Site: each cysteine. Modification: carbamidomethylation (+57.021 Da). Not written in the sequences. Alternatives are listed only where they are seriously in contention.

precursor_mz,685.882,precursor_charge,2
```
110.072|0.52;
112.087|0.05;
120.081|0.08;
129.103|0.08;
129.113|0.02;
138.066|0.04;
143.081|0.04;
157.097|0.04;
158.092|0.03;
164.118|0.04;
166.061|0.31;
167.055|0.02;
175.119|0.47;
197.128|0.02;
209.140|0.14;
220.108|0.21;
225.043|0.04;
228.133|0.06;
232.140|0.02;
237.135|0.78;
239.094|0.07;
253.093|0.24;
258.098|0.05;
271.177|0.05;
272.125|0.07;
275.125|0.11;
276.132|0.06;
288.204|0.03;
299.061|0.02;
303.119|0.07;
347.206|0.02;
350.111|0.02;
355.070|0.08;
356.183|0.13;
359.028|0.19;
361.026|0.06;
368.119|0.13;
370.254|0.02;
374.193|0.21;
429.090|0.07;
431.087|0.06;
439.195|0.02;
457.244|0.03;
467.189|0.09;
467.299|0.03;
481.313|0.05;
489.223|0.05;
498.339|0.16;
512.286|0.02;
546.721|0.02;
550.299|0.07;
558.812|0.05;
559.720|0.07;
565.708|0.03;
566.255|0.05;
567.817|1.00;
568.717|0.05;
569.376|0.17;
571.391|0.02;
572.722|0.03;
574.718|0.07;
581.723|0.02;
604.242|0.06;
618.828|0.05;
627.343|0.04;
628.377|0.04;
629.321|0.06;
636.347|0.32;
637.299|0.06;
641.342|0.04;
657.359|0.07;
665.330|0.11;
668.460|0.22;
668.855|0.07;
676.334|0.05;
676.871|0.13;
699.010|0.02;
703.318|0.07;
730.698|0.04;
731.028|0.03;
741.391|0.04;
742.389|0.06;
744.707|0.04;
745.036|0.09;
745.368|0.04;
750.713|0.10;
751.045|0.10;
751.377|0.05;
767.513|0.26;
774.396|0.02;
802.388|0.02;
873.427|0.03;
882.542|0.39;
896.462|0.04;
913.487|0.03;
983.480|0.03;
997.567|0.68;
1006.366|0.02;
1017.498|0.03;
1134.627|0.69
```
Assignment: VHHDDVVAPILR 99%
PTMs: none | Cleavages seen: 10 of 11 | From protein: Acyl-ACP desaturase (FRAAL0670, Q0RSW0) | Position in protein: 245-256 | Taxon: Frankia alni | Precursor neutral mass: 1369.749 Da
Fragment matches: imm. H = 110.07, imm. R-NH3 = 112.09, imm. R = 129.11, y1-NH3 = 158.09, y1 = 175.12, a2 = 209.14, b2 = 237.14, HD internal = 253.09, y2-NH3 = 271.18, HH internal = 275.13, y2 = 288.20, b3-H2O = 356.18, HDD internal = 368.12, b3 = 374.19, HDDV internal = 467.19, y4-NH3 = 481.31, b4 = 489.22, y4 = 498.34, y10-H2O^2+ = 558.81, y10^2+ = 567.82, y5 = 569.38, b5 = 604.24, y11-H2O^2+ = 627.34, y11^2+ = 636.35, precursor-H2O^2+ = 676.87, b6 = 703.32, y7 = 767.51, b7 = 802.39, b8 = 873.43, y8 = 882.54, y9 = 997.57, y10 = 1134.63

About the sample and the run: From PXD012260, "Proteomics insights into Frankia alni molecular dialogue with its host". In terms of species, the sample is from Frankia alni ACN14a. Experimental condition: strain: ACN14a. Digestion was done with trypsin. Tandem mass spectra were obtained on Q Exactive.